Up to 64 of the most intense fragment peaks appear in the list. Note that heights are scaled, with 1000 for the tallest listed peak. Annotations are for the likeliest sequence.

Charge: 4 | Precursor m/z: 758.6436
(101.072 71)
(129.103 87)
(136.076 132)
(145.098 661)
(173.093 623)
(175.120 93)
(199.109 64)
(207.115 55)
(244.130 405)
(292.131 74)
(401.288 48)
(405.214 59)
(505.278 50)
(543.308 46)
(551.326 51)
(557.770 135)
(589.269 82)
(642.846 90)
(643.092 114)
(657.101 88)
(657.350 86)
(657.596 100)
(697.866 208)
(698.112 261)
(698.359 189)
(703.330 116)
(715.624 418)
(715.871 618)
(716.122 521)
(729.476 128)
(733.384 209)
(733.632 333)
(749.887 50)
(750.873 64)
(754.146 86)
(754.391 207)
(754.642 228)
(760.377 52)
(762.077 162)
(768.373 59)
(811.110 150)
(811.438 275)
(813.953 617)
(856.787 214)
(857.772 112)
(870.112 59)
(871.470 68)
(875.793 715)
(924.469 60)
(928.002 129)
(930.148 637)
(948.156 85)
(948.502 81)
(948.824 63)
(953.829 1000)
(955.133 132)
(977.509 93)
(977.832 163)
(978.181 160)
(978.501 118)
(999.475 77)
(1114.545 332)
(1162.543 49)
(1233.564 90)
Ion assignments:
| m/z | ion |
|---|---|
| 175.120 | y1 |
| 401.288 | y3 |
| 551.326 | y9^2 |
| 505.278 | y12^3 |
| 813.953 | y13^2 |
| 871.470 | y14^2 |
| 928.002 | y15^2 |
| 657.350 | y16^3 |
| 762.077 | y19^3 |
| 856.787 | y21^3 |
| 875.793 | y22^3 |
| 930.148 | y23^3 |
| 697.866 | y23^4 |
| 953.829 | y24^3 |
| 715.624 | y24^4 |
| 977.509 | y25^3 |
| 733.384 | y25^4 |
| 173.093 | b2 |
| 244.130 | b3 |
| 589.269 | b11^2 |
| 703.330 | b13^2 |
| 768.373 | b20^3 |
| 750.873 | b14-H2O^2 |
| 145.098 | a2 |
| 754.146 | precursor-H2O^4 |
| 754.391 | precursor-NH3^4 |
| 292.131 | int. AYG |
| 136.076 | Imm-Y |
| 698.112 | y23^4 13C |
| 698.359 | y23^4 13C2 |
| 715.871 | y24^4 13C |
| 716.122 | y24^4 13C2 |
| 733.632 | y25^4 13C |
| 754.642 | precursor-NH3^4 13C |
Plausible peptides:
1. TAAYGHFGRTDIDLPWERTDKAEILR | 99%
Modified residues: none
Monoisotopic mass: 3030.5312 Da
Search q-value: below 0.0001
Protein match: S-adenosylmethionine synthase (metK, A0A1M6I210)

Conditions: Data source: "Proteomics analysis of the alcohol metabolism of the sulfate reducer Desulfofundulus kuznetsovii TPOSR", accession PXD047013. Organism of origin: Desulfofundulus sp. TPOSR. Sample conditions: strain: TPOSR (DSM 110707); genome: GCF_011393055.1; material: cells; treatment: lactate (20 mM) as electron donor; time: mid-exponential phase. Peptides were produced with trypsin as the protease. Instrument and fragmentation method: Orbitrap Exploris 480, HCD.